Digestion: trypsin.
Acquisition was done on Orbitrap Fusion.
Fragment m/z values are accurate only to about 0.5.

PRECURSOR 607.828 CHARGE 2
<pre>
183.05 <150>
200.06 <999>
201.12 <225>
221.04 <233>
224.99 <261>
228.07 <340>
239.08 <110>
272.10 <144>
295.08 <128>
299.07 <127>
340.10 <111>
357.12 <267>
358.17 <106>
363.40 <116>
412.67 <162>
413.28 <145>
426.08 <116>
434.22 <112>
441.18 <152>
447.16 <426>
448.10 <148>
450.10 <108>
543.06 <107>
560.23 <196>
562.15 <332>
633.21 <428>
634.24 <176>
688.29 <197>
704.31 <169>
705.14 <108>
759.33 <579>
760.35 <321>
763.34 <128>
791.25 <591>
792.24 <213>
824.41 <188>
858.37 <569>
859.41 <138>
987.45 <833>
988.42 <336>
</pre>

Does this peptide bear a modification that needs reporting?
Modifications to report: none.

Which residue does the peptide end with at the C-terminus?
Residue: arginine (R).

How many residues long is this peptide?
The peptide is 11 residues long.

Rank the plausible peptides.
NIEVAQSALNR
Confidence in the match: 0.99
Alternative assignments: nothing close

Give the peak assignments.
a2 200.06
b2 228.07
y2-NH3 272.10
b3-NH3 340.10
b3 357.12
y5 560.23
y6 688.29
y7 759.33
y7+i 760.35
y8 858.37
y8+i 859.41
y9 987.45
y9+i 988.42

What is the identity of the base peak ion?
What appears at m/z 200.06 is a2, namely the first 2 residues (NI), charge 1+, minus CO.

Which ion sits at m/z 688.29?
m/z 688.29 = y6; the last 6 residues (QSALNR), charge 1+.

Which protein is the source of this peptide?
tRNA (guanine(46)-N(7))-methyltransferase (Tery_1288, Q116F5), residues 165 to 175.